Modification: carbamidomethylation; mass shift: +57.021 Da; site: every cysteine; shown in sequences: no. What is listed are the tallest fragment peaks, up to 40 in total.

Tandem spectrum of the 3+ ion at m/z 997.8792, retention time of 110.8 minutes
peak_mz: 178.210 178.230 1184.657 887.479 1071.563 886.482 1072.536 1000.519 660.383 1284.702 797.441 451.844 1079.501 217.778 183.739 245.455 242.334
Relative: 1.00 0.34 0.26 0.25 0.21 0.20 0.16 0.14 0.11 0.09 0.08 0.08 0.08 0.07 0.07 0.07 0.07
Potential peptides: {"LLEEAQLQDLEK[+114.0429]ALVLANPEVSLWR": "fairly high, 90%"}
Modifications: a diglycine remnant of ubiquitin on K12; Monoisotopic mass: 2990.6077 Da; Precursor error: +2.7 ppm; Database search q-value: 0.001; Taxon: Homo sapiens; Measured neutral mass: 2990.616 Da; Order not fixed by the main ion series: L1-L7, Q8-V15, P19-E20, V21-R25
Annotation:
ion	m/z
y5	660.38
b7	797.44
y7	886.48
y8	1000.52
y9	1071.56
y10	1184.66

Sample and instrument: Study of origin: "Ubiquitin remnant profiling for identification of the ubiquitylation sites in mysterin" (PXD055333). The sample material stems from Homo sapiens. Experimental condition: strain: HEK293T; material: cells; genotype: mysterin RING finger mutant (H4014N) overexpression; extract: K-ε-GG ubiquitin remnant peptide enrichment. Cleavage enzyme: trypsin. The mass spectrometer used was Orbitrap Fusion Lumos, with HCD as the fragmentation method.